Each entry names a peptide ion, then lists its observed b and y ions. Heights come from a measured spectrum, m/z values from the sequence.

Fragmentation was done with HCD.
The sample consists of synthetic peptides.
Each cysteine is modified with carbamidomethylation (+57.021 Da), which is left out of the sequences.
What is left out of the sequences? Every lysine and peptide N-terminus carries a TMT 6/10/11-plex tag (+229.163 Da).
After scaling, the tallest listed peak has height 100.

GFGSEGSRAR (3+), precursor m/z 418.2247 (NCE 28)
175.119 : 100 <y1> / 245.148 : 2 <y4^2> /
246.156 : 15 <y2> / 273.659 : 91 <y5^2> /
287.192 : 9 <b1> / 338.180 : 7 <y6^2> /
381.696 : 2 <y7^2> / 402.257 : 15 <y3> /
410.207 : 7 <y8^2> / 434.260 : 17 <b2> /
483.741 : 13 <y9^2> / 491.282 : 41 <b3> /
504.259 : 20 <b8^2> / 546.311 : 7 <y5> /
578.314 : 41 <b4> / 675.353 : 4 <y6> /
707.356 : 26 <b5> / 764.378 : 4 <b6> /
819.407 : 4 <y8>

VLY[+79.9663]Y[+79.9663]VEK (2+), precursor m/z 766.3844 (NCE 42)
329.239 : 100 <b1> / 376.276 : 86 <y1> /
442.323 : 37 <b2> / 505.318 : 34 <y2> /
604.387 : 13 <y3> / 685.352 : 23 <b3> /
847.416 : 10 <y4> / 928.382 : 11 <b4> /
1027.450 : 6 <b5> / 1090.446 : 3 <y5> /
1156.493 : 7 <b6> / 1203.530 : 4 <y6>

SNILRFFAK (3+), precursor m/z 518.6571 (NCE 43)
317.202 : 36 <b1> / 376.276 : 57 <y1> /
407.261 : 28 <b5^2> / 431.245 : 79 <b2> /
447.313 : 82 <y2> / 480.795 : 5 <b6^2> /
505.821 : 7 <y6^2> / 544.329 : 100 <b3> /
554.329 : 8 <b7^2> / 562.363 : 5 <y7^2> /
589.848 : 7 <b8^2> / 594.381 : 51 <y3> /
619.385 : 13 <y8^2> / 657.413 : 65 <b4> /
741.450 : 41 <y4>

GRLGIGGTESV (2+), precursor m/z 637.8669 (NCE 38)
118.086 : 16 <y1> / 205.118 : 40 <y2> /
287.192 : 2 <b1> / 334.161 : 3 <y3> /
363.745 : 5 <b5^2> / 392.256 : 7 <b6^2> /
420.766 : 6 <b7^2> / 443.293 : 6 <b2> /
471.290 : 15 <b8^2> / 535.811 : 100 <b9^2> /
549.251 : 1 <y6> / 579.327 : 50 <b10^2> /
613.398 : 2 <b4> / 726.482 : 3 <b5> /
783.504 : 2 <b6> / 840.525 : 3 <b7> /
941.573 : 3 <b8> / 1070.616 : 7 <b9> /
1157.648 : 1 <b10>

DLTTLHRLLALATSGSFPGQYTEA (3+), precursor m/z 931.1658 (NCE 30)
219.098 : 9 <y2> / 320.145 : 13 <y3> /
345.197 : 10 <b1> / 458.281 : 4 <b2> /
483.209 : 7 <y4> / 533.814 : 4 <b7^2> /
559.329 : 3 <b3> / 590.356 : 4 <b8^2> /
611.267 : 1 <y5> / 646.898 : 18 <b9^2> /
660.377 : 1 <b4> / 682.417 : 19 <b10^2> /
738.959 : 30 <b11^2> / 765.341 : 54 <y7> /
773.461 : 3 <b5> / 774.477 : 31 <b12^2> /
825.001 : 13 <b13^2> / 868.517 : 9 <b14^2> /
897.028 : 19 <b15^2> / 910.520 : 3 <b6> /
940.544 : 78 <b16^2> / 1014.078 : 100 <b17^2> /
1091.115 : 12 <b19^2> / 1155.144 : 27 <b20^2> /
1236.676 : 6 <b21^2> / 1292.789 : 1 <b9> /
1363.826 : 1 <b10>

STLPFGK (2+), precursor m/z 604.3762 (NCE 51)
317.202 : 100 <b1> / 376.276 : 17 <y1> /
418.250 : 98 <b2> / 433.297 : 39 <y2> /
531.334 : 20 <b3> / 580.366 : 22 <y3> /
628.387 : 1 <b4> / 677.418 : 32 <y4> /
790.502 : 3 <y5>

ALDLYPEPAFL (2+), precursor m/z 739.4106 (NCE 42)
132.102 : 2 <y1> / 279.170 : 20 <y2> /
301.207 : 14 <b1> / 350.207 : 1 <y3> /
414.291 : 9 <b2> / 447.260 : 6 <y4> /
529.318 : 100 <b3> / 642.402 : 53 <b4> /
805.466 : 34 <b5> / 902.518 : 1 <b6> /
1031.561 : 7 <b7>

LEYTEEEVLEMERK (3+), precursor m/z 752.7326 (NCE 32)
266.692 : 40 <y2^2> / 343.254 : 50 <b1> /
376.276 : 100 <y1> / 396.734 : 40 <y4^2> /
472.297 : 40 <b2> / 567.331 : 50 <y7^2> /
631.852 : 30 <y8^2> / 635.360 : 20 <b3> /
696.374 : 30 <y9^2> / 736.408 : 20 <b4> /
760.895 : 10 <y10^2> / 811.419 : 30 <y11^2> /
892.951 : 60 <y12^2> / 921.503 : 20 <y5> /
940.961 : 20 <b13^2> / 957.472 : 90 <y13^2> /
994.493 : 30 <b6> / 1034.587 : 10 <y6> /
1123.536 : 60 <b7> / 1222.604 : 30 <b8> /
1335.688 : 10 <b9> / 1464.731 : 10 <b10>

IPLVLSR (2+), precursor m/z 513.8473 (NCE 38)
175.119 : 51 <y1> / 262.151 : 6 <y2> /
342.724 : 3 <y6^2> / 343.254 : 100 <b1> /
375.235 : 4 <y3> / 440.307 : 2 <b2> /
474.303 : 4 <y4> / 553.391 : 17 <b3> /
587.388 : 2 <y5> / 652.460 : 19 <b4> /
684.440 : 72 <y6> / 765.544 : 6 <b5> /
852.576 : 3 <b6>

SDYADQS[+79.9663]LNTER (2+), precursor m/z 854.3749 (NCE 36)
175.119 : 73 <y1> / 304.162 : 13 <y2> /
317.202 : 23 <b1> / 405.209 : 10 <y3> /
432.229 : 100 <b2> / 519.252 : 11 <y4> /
595.292 : 31 <b3> / 632.336 : 15 <y5> /
666.330 : 26 <b4> / 781.357 : 87 <b5> /
909.415 : 16 <b6>

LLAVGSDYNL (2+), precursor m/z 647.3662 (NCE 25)
132.102 : 3 <y1> / 246.145 : 31 <y2> /
343.254 : 2 <b1> / 409.208 : 4 <y3> /
456.338 : 10 <b2> / 527.375 : 35 <b3> /
626.444 : 68 <b4> / 668.289 : 2 <y6> /
683.465 : 16 <b5> / 767.357 : 2 <y7> /
770.497 : 20 <b6> / 885.524 : 100 <b7> /
1048.588 : 43 <b8> / 1162.631 : 9 <b9>